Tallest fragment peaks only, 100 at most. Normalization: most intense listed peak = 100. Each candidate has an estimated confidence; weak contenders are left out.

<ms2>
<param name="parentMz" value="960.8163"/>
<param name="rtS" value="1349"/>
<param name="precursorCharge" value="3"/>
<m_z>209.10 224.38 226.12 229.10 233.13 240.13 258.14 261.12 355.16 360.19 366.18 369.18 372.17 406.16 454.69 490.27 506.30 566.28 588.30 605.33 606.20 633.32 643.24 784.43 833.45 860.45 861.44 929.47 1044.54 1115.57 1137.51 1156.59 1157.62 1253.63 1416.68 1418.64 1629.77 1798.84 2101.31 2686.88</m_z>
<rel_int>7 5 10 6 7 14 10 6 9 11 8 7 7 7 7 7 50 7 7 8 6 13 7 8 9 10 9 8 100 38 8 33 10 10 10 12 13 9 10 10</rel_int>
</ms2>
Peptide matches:
1) KEEFVLSPMVGTFYHAPSPGAEPYVK (very likely, 90%)
Modified residues: none
Mass error: +2.3 ppm
Protein: Biotin carboxyl carrier protein of acetyl-CoA carboxylase (AA973_04810, A0A1A9H927)
Protein positions: 82-107
Species: Helicobacter pylori
Observed mass: 2879.427 Da
Order not fixed by the main ion series: K1-E2, E3-V5, L6-S7, P8-H15, P17-S18, P19-E22, P23-K26
Peaks accounted for:
209.10 → int HA
226.12 → int PGA
229.10 → int PM
233.13 → int PY-28
240.13 → b2-18
258.14 → b2
261.12 → int PY
355.16 → int PGAE
360.19 → int PYV
369.18 → b3-18
406.16 → int EEF
506.30 → y4
605.33 → a5
633.32 → b5
833.45 → b7
860.45 → y8
929.47 → y9-18
1044.54 → y10
1115.57 → y11

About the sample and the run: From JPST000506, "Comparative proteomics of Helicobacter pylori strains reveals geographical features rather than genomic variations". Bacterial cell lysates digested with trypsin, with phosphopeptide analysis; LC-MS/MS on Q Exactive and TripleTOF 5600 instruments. Conditions of this sample: organism: Helicobacter pylori. Peptides were produced with trypsin as the protease.